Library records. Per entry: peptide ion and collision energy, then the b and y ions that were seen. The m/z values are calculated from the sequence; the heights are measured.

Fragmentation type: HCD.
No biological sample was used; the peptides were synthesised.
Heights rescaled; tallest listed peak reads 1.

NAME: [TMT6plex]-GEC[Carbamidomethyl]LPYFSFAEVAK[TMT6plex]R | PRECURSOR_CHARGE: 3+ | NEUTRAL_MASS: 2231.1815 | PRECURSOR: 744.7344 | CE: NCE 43
175.119 / 0.470 y1; 287.192 / 0.140 b1; 351.745 / 0.110 y4 2+; 416.234 / 0.400 b2; 451.785 / 0.030 y6 2+; 525.319 / 0.020 y7 2+; 532.377 / 0.030 y2; 568.835 / 0.030 y8 2+; 576.265 / 1.000 b3; 642.369 / 0.020 y9 2+
689.349 / 0.800 b4; 702.482 / 0.080 y4; 772.427 / 0.070 y11 2+; 786.402 / 0.050 b5; 831.525 / 0.040 y5; 902.562 / 0.090 y6; 949.465 / 0.140 b6; 1049.630 / 0.050 y7; 1096.533 / 0.030 b7; 1136.662 / 0.070 y8
1183.566 / 0.020 b8; 1283.731 / 0.040 y9; 1543.847 / 0.070 y11

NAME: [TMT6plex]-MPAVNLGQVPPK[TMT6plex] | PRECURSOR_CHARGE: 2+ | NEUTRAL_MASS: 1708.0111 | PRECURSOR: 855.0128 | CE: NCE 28
361.211 / 0.360 b1; 376.276 / 0.180 y1; 458.263 / 0.010 b2; 473.328 / 0.070 y2; 529.301 / 0.050 b3; 570.381 / 1.000 y3; 628.369 / 0.090 b4; 669.450 / 0.080 y4; 674.911 / 0.090 y11 2+; 742.412 / 0.070 b5
797.508 / 0.020 y5; 854.530 / 0.090 y6; 912.517 / 0.030 b7; 967.614 / 0.020 y7; 1040.576 / 0.110 b8; 1081.657 / 0.030 y8; 1139.644 / 0.240 b9; 1348.815 / 0.070 y11

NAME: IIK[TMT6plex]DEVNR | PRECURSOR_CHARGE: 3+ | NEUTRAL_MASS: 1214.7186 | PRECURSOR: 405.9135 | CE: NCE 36
175.119 / 0.310 y1; 227.175 / 0.060 b2; 289.162 / 0.080 y2; 388.230 / 0.280 y3; 495.283 / 1.000 y6 2+; 517.273 / 0.320 y4; 551.825 / 0.380 y7 2+; 632.300 / 0.240 y5